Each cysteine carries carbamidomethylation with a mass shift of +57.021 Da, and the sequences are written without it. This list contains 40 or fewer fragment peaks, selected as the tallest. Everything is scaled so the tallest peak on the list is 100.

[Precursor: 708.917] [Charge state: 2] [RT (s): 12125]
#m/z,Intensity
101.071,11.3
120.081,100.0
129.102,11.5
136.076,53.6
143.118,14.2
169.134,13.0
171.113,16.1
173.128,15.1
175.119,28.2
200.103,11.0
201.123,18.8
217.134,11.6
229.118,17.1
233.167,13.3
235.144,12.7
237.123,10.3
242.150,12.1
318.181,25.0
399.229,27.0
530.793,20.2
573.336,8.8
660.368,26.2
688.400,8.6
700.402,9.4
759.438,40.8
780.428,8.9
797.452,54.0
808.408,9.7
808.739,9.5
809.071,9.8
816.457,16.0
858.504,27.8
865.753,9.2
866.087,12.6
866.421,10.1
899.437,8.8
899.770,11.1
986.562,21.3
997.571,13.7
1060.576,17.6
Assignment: LGFLQVVSSPLTR (50%) / IGFLQVVSSPLTR (50%)
The I/L forms fit the peaks equally well.
Peak assignments (first sequence): y1 +R (175.119); y5 (573.336); y6 +S (660.368); y7 +V (759.438); y8 +V (858.504); y9 +Q (986.562); b2 +LG (171.113); b3 +F (318.181); a2 (143.118); precursor-NH3++ (700.402); internal LQ (242.150); Imm-Q (101.071); Imm-F (120.081)

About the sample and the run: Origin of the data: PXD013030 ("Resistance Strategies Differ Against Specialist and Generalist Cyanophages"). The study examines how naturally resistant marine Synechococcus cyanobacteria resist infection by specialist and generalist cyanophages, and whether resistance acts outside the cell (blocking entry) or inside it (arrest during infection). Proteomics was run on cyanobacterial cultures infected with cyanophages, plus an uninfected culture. The sample: organism: Synechococcus; treatment: cyanophage infection. Peptides were produced with trypsin as the protease. Note that the data were acquired on Q Exactive with HCD fragmentation.